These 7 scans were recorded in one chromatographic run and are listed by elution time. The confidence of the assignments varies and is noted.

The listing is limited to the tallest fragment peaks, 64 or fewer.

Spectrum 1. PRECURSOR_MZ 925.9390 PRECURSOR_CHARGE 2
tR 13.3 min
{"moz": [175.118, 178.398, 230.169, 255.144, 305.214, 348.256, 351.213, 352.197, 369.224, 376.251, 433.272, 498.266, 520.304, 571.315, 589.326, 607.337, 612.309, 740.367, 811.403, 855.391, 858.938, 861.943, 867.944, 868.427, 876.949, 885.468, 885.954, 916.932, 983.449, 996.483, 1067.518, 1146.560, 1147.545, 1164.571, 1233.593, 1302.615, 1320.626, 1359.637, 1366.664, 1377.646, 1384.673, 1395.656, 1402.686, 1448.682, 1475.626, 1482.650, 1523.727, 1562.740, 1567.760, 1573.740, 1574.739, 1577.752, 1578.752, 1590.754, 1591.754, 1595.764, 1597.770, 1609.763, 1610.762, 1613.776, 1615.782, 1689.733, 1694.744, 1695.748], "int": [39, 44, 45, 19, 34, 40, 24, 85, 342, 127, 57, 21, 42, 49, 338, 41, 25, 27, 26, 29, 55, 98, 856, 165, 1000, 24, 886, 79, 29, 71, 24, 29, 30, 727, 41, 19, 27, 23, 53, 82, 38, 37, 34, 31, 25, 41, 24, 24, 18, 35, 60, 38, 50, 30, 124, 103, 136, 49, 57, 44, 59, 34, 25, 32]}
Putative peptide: [TMTpro]-AGSS[Phospho]PAQGAQNEPPR
P(correct): 0.99
Modified residues: a TMTpro tag on the N-terminus and phosphorylation on S4 | Source protein: Transcription factor 20 (TCF20, Q9UGU0) | Location: 556-570
Peaks accounted for: {"175.118": "y1", "255.144": "y2-NH3", "305.214": "whole tag", "348.256": "a1", "351.213": "y3-H2O", "352.197": "y3-NH3", "369.224": "y3", "376.251": "b1", "433.272": "b2", "498.266": "y4", "520.304": "b3", "589.326": "b4-H3PO4", "612.309": "y5", "740.367": "y6", "811.403": "y7", "855.391": "b6", "868.427": "y8", "876.949": "prec-H3PO4^2", "885.468": "b7-H3PO4", "916.932": "prec-H2O^2", "983.449": "b7", "996.483": "y9", "1067.518": "y10", "1146.560": "y11-H2O", "1147.545": "y11-NH3", "1164.571": "y11", "1233.593": "y12-H3PO4", "1320.626": "y13-H3PO4", "1377.646": "y14-H3PO4", "1384.673": "b12-H3PO4", "1475.626": "y14", "1482.650": "b12"}

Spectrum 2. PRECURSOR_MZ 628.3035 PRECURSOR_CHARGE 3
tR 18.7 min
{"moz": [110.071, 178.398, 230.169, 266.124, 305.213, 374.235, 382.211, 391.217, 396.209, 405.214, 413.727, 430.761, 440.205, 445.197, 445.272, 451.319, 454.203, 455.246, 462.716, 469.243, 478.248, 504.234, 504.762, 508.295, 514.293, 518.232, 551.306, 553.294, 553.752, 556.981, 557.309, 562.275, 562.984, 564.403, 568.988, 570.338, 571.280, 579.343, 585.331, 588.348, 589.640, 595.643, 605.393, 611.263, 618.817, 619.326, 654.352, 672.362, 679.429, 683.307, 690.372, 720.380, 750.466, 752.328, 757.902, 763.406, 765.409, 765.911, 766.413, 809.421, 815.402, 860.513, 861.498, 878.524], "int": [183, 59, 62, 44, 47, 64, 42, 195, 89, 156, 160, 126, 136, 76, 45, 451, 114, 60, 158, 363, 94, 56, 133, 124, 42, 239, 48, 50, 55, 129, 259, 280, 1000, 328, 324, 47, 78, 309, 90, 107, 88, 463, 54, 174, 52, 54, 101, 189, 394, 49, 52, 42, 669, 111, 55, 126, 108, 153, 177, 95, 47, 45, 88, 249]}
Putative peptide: [TMTpro]-S[Phospho]AS[Phospho]ASHQADIK[TMTpro]
P(correct): 0.75
Next best: [TMTpro]-S[Phospho]ASAS[Phospho]HQADIK[TMTpro] [0.25]
Same sequence; the site is what is uncertain.
Source protein: Delta(14)-sterol reductase LBR (LBR, Q14739) | Location: 97-107
Peaks accounted for (top candidate): {"110.071": "imm. H", "305.213": "whole tag", "430.761": "y5-H2O^2", "445.272": "b2-H3PO4", "451.319": "y1", "454.203": "b6-H3PO4^2", "508.295": "y6^2", "518.232": "b7-H3PO4^2", "553.752": "b8-H3PO4^2", "564.403": "y2", "595.643": "prec-H3PO4^3", "611.263": "b9-H3PO4^2", "679.429": "y3", "683.307": "b4-H3PO4", "750.466": "y4", "860.513": "y5-H2O", "861.498": "y5-NH3", "878.524": "y5"}

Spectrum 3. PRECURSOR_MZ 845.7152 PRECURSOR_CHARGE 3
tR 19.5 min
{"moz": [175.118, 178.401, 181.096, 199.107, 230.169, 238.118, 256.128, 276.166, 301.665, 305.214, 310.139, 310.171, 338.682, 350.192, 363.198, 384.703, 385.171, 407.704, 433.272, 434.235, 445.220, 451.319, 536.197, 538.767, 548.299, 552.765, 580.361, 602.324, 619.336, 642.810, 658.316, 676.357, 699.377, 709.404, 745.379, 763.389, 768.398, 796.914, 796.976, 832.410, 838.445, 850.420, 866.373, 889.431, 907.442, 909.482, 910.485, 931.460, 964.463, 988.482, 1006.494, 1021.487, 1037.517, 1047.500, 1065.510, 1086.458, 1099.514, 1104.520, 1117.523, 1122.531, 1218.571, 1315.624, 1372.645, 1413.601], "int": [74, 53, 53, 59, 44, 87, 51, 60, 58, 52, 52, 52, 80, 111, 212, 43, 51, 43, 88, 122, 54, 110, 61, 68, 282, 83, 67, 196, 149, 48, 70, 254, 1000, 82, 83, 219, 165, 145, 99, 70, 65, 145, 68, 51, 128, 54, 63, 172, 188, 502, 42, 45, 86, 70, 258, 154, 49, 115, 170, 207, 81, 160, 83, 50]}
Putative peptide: [TMTpro]-GADAGSSGGTGPTEGYS[Phospho]PPAASTR
P(correct): 0.99
Modified residues: a TMTpro tag on the N-terminus and phosphorylation on S17 | Source protein: Protein VCF1 (VCF1, Q969W3) | Location: 5-28
Peaks accounted for: {"175.118": "y1", "181.096": "internal PT-H2O", "199.107": "internal PT", "238.118": "internal TGP-H2O", "256.128": "internal TGP", "276.166": "y2", "301.665": "y6^2", "305.214": "whole tag", "350.192": "y7^2", "363.198": "y3", "384.703": "y8-H3PO4^2", "385.171": "internal GPTE", "433.272": "b2", "434.235": "y4", "548.299": "b3", "602.324": "y6", "619.336": "b4", "658.316": "y13-H3PO4^2", "676.357": "b5", "699.377": "y7", "745.379": "b6-H2O", "763.389": "b6", "768.398": "y8-H3PO4", "832.410": "b7-H2O", "850.420": "b7", "866.373": "y8", "889.431": "b8-H2O", "907.442": "b8", "931.460": "y9-H3PO4", "964.463": "b9", "988.482": "y10-H3PO4", "1037.517": "a10", "1047.500": "b10-H2O", "1065.510": "b10", "1086.458": "y10", "1104.520": "b11-H2O", "1117.523": "y11-H3PO4", "1122.531": "b11", "1218.571": "y12-H3PO4", "1315.624": "y13-H3PO4", "1372.645": "y14-H3PO4", "1413.601": "y13"}

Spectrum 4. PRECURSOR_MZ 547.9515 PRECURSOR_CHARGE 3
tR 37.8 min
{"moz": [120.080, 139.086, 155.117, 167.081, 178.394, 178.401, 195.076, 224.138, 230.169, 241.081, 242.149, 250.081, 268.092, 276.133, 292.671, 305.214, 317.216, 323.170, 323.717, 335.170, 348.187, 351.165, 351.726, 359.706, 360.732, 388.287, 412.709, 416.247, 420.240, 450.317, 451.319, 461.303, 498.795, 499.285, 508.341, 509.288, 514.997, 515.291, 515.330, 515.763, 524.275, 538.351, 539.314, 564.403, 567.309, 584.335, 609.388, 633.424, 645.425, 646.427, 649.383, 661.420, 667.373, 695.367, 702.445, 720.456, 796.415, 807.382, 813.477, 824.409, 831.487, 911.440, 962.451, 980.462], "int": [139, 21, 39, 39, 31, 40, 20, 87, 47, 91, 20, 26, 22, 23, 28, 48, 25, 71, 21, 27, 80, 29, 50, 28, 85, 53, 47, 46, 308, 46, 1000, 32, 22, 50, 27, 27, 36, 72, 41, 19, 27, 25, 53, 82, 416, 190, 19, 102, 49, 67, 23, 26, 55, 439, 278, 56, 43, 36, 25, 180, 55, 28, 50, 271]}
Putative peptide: [TMTpro]-DFQESS[Phospho]IK[TMTpro]
P(correct): 0.99
Modified residues: a TMTpro tag on the N-terminus, phosphorylation on S6 and a TMTpro tag on K8 | Source protein: BRCA1-A complex subunit RAP80 (UIMC1, Q96RL1) | Location: 375-382
Peaks accounted for: {"120.080": "imm. F", "276.133": "internal FQ", "305.214": "whole tag", "317.216": "y3-H3PO4^2", "360.732": "y4-H3PO4^2", "420.240": "b1", "451.319": "y1", "515.291": "prec-H3PO4^3", "539.314": "a2", "564.403": "y2", "567.309": "b2", "633.424": "y3-H3PO4", "667.373": "a3", "695.367": "b3", "720.456": "y4-H3PO4", "796.415": "a4", "807.382": "b4-NH3", "824.409": "b4", "911.440": "b5", "980.462": "b6-H3PO4"}

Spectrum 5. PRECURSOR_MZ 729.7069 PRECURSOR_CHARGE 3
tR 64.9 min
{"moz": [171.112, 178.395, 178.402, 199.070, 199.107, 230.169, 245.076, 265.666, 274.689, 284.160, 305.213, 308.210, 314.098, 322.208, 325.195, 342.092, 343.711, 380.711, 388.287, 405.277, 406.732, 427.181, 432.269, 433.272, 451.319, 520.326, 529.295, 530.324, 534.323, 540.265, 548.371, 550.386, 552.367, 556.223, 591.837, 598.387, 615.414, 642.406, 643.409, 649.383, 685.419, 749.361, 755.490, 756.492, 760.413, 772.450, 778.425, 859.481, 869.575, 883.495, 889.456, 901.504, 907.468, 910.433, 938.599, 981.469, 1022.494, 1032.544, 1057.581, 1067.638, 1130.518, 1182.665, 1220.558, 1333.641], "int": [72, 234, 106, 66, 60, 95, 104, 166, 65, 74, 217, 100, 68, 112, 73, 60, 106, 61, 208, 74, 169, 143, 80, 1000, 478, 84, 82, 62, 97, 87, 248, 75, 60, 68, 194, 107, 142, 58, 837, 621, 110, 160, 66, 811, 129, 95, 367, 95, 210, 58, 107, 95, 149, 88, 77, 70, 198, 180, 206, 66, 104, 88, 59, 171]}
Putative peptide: [TMTpro]-LQS[Phospho]AGSAMPTSSSFK[TMTpro]
P(correct): 0.98
Modified residues: a TMTpro tag on the N-terminus, phosphorylation on S3 and a TMTpro tag on K15 | Source protein: Centrosomal protein of 170 kDa (CEP170, Q5SW79) | Location: 1268-1282
Peaks accounted for: {"305.213": "whole tag", "451.319": "y1", "529.295": "y7^2", "598.387": "y2", "685.419": "y3", "772.450": "y4", "859.481": "y5", "901.504": "b7-H3PO4", "910.433": "b6-H2O", "981.469": "b7-H2O", "1032.544": "b8-H3PO4", "1057.581": "y7", "1130.518": "b8"}

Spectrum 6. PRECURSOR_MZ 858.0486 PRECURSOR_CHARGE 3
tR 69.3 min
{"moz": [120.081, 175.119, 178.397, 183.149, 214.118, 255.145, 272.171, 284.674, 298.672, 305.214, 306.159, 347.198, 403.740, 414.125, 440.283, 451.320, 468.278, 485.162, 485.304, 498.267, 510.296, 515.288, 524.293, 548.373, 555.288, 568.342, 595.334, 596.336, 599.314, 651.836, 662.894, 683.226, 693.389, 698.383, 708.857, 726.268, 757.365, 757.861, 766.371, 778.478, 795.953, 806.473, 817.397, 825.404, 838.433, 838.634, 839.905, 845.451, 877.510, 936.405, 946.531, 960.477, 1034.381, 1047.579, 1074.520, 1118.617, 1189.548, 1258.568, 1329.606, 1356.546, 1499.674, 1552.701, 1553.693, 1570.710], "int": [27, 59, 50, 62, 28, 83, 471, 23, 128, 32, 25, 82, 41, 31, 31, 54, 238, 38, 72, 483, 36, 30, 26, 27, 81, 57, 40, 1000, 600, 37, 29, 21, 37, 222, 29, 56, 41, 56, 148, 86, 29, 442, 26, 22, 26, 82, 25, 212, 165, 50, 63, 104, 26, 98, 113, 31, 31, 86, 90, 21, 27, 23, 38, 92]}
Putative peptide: [TMTpro]-YQPLAS[Phospho]TAS[Phospho]DNDFVTPEPR
P(correct): 0.85
Next best: [TMTpro]-YQPLAST[Phospho]AS[Phospho]DNDFVTPEPR [0.10]
Same sequence; the site is what is uncertain.
Modified residues: a TMTpro tag on the N-terminus, phosphorylation on S6 and phosphorylation on S9 | Source protein: Condensin complex subunit 1 (NCAPD2, Q15021) | Location: 1325-1343
Peaks accounted for (top candidate): {"120.081": "imm. F", "175.119": "y1", "255.145": "y2-NH3", "272.171": "y2", "305.214": "whole tag", "440.283": "a1", "468.278": "b1", "498.267": "y4", "568.342": "a2", "596.336": "b2", "599.314": "y5", "693.389": "b3", "698.383": "y6", "778.478": "a4", "806.473": "b4", "845.451": "y7", "877.510": "b5", "946.531": "b6-H3PO4", "960.477": "y8", "1047.579": "b7-H3PO4", "1074.520": "y9", "1118.617": "b8-H3PO4", "1189.548": "y10", "1258.568": "y11-H3PO4", "1329.606": "y12-H3PO4", "1356.546": "y11"}

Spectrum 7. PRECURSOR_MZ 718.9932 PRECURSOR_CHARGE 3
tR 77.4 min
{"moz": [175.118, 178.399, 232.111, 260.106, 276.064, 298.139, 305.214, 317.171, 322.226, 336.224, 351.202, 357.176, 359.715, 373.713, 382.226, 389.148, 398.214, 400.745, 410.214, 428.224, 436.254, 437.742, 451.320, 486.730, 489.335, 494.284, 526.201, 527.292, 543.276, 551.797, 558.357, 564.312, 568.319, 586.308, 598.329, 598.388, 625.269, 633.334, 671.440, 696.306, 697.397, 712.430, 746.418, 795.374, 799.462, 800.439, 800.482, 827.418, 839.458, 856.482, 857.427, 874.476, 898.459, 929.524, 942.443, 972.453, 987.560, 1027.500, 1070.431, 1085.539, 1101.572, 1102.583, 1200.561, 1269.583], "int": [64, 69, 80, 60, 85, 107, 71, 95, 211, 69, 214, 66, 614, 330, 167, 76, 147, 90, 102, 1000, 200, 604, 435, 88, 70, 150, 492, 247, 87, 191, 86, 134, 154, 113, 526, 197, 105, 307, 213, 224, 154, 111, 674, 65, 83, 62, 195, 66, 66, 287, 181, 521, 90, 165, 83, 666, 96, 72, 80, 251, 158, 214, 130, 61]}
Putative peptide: [TMTpro]-MQS[Phospho]LQLDC[Carbamidomethyl]VAVPSS[Phospho]R
P(correct): 0.65
Next best: [TMTpro]-MQS[Phospho]LQLDC[Carbamidomethyl]VAVPS[Phospho]SR [0.30]
Same sequence; the site is what is uncertain.
Source protein: Receptor-interacting serine/threonine-protein kinase 1 (RIPK1, Q13546) | Location: 318-332
Peaks accounted for (top candidate): {"175.118": "y1", "232.111": "internal C[Carbamidomethyl]V-CO", "260.106": "internal C[Carbamidomethyl]V", "276.064": "internal DC[Carbamidomethyl]", "305.214": "whole tag", "357.176": "internal QLD", "389.148": "internal LDC[Carbamidomethyl]", "428.224": "y4-H3PO4", "436.254": "b1", "486.730": "y9-H3PO4^2", "526.201": "y4", "527.292": "y5-H3PO4", "543.276": "y10-H3PO4^2", "564.312": "b2", "598.329": "y6-H3PO4", "625.269": "y5", "633.334": "b3-H3PO4", "696.306": "y6", "697.397": "y7-H3PO4", "746.418": "b4-H3PO4", "795.374": "y7", "857.427": "y8-H3PO4", "874.476": "b5-H3PO4", "972.453": "b5", "987.560": "b6-H3PO4", "1070.431": "y9", "1085.539": "b6", "1102.583": "b7-H3PO4", "1200.561": "b7"}

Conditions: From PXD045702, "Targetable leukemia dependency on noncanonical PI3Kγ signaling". The sample derives from Homo sapiens. Conditions of this sample: extract: phosphopeptide enrichment (Fe-NTA). The sample was digested using trypsin. The measurements used Orbitrap Fusion Lumos as the mass spectrometer and HCD for fragmentation.